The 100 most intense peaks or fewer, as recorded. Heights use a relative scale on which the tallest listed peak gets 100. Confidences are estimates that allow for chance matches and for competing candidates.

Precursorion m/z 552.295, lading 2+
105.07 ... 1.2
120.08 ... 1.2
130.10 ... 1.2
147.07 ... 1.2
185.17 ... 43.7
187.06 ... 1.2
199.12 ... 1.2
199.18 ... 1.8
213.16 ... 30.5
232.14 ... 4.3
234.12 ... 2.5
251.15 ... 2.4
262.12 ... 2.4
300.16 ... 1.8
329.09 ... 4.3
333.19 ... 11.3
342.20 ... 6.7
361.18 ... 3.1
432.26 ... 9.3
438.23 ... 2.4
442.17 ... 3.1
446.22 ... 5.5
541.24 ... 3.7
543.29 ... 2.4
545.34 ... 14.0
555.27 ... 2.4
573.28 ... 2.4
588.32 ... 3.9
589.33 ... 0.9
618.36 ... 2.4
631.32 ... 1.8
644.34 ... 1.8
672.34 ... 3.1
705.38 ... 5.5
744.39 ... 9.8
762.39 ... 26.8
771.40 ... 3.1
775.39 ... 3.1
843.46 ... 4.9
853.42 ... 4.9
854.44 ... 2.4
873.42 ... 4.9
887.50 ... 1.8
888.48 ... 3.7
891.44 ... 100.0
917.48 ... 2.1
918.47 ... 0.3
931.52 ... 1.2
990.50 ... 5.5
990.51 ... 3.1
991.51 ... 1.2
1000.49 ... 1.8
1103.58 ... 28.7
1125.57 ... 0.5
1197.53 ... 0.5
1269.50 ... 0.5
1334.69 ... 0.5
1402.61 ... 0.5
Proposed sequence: LVEGC[Carbamidomethyl]LVTGR (prob. 99%)
Modifications: carbamidomethylation on C5; Explained intensity: 80%; Bond coverage: 8 of 9; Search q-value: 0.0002; Order taken from the database: G9-R10
Ion assignments: a2 at 185.17; b2 at 213.16; y2 at 232.14; y3 at 333.19; b3 at 342.20; y4 at 432.26; y8(2+) at 446.22; b5-H2O at 541.24; precursor-H2O(2+) at 543.29; y5 at 545.34; b6 at 672.34; y6 at 705.38; y7-H2O at 744.39; y7 at 762.39; b7 at 771.40; b8-H2O at 854.44; y8-H2O at 873.42; y8 at 891.44; y9 at 990.51; y9 13C at 991.51; precursor at 1103.58

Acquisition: Sample conditions: organism: Schwanniomyces etchellsii; strain: CECT 11406; material: yeast cells. For digestion, trypsin was used. The peptides were measured on TripleTOF 6600+.